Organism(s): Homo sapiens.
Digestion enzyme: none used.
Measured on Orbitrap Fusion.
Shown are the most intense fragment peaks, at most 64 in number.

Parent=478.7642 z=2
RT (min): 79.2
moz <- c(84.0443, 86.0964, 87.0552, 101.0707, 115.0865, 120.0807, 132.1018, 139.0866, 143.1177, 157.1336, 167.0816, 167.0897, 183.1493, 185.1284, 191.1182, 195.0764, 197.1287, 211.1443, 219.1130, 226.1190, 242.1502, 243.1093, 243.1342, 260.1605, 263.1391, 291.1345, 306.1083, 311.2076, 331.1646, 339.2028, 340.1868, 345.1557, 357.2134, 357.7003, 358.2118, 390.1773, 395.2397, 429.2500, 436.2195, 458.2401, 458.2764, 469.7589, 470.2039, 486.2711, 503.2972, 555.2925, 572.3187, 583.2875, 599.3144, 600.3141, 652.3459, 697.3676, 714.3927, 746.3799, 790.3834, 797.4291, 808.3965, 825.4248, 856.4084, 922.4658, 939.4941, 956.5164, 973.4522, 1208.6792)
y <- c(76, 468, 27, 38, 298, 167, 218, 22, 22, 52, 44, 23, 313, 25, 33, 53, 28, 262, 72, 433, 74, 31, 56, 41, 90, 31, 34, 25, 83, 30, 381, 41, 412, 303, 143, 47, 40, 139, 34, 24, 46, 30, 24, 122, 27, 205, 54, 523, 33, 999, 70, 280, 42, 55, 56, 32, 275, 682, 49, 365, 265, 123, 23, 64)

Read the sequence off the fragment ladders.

With m/z 478.7642 and charge 2+, the precursor has a neutral mass of 955.514 Da.

y ladder, read from the C-terminal end, beginning with water plus a proton (19.018):
y1 132.1018: +113.0840 = L/I
y2 260.1605: +128.0587 = Q
y3 357.2134: +97.0529 = P
y? 599.3144: +242.1010 = possibly N + Q
y? 746.3799: +147.0655 = F
From the final y ion to the full peptide (MH+): 210.14 = possibly L/I + P

Here is the b series, read from the N-terminus and starting from a proton (1.007):
b2 211.1443: +210.1370 = possibly L/I + P
b3 358.2118: +147.0675 = F
b4 429.2500: +71.0382 = A
b5 486.2711: +57.0211 = G
b6 600.3141: +114.0430 = N
b7 697.3676: +97.0535 = P
b8 825.4248: +128.0572 = Q
The last b ion falls 113.09 short of MH+ minus water, which corresponds to L/I

Combined: <210.1370>FAGNPQL. These steps give only the mass of each gap. L is written for L/I.

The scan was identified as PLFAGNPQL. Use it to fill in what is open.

- PL: calculated 210.137, observed 210.1370
Calculated mass 955.513 Da; observed 955.514 Da.

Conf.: 0.99
Peak labels:
132.10 → y1
260.16 → y2
357.21 → y3
599.31 → y6
746.38 → y7
211.14 → b2
358.21 → b3
429.25 → b4
486.27 → b5
600.31 → b6
697.37 → b7
825.42 → b8
242.15 → y2-18
243.13 → y2-17
339.20 → y3-18
340.19 → y3-17
583.29 → b6-17
808.40 → b8-17
183.15 → a2
458.28 → a5
572.32 → a6
797.43 → a8
469.76 → prec-18(2+)
956.52 → prec
191.12 → internal-FA-28
219.11 → internal-FA
226.12 → internal-PQ
243.11 → internal-AGN
390.18 → internal-FAGN
84.04 → Imm-Q-17
86.10 → Imm-L/I
87.06 → Imm-N
101.07 → Imm-Q
120.08 → Imm-F